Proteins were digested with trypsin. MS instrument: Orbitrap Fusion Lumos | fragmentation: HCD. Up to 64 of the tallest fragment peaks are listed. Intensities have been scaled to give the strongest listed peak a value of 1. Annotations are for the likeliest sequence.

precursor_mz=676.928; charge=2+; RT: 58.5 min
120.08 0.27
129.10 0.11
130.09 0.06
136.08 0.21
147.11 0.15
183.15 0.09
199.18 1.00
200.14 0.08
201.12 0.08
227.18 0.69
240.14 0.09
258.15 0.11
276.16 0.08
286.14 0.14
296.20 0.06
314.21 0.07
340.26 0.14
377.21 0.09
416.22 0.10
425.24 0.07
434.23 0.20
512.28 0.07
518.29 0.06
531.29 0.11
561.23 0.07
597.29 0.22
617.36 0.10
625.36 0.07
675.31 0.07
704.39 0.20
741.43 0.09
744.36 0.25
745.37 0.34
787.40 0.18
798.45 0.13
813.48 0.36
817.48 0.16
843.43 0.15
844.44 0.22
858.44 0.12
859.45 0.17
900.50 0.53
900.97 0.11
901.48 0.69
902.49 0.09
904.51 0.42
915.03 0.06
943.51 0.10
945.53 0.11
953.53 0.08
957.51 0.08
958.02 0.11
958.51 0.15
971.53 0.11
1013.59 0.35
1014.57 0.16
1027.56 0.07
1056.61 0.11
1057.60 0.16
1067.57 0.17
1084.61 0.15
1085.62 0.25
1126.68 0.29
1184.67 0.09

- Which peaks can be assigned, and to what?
  - 147.11: y1
- 276.16: y2
- 518.29: y4
- 617.36: y5
- 813.48: y7
- 900.50: y8
- 1013.59: y9
- 1126.68: y10
- 227.18: b2
- 340.26: b3
- 129.10: y1-H2O
- 130.09: y1-NH3
- 258.15: y2-H2O
- 199.18: a2
- 296.20: PVV internal
- 425.24: PVVE internal

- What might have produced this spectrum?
  LIILSPVVELEK
P(correct): 99%
Apparently also in the isolation window: IISSDRDLLAVVFYGTEK/3 at m/z 676.04, with b3 314.21, y3 377.21, y4 434.23, y5 597.29, y6 744.36, b7 787.40, y7 843.43, b10 1084.61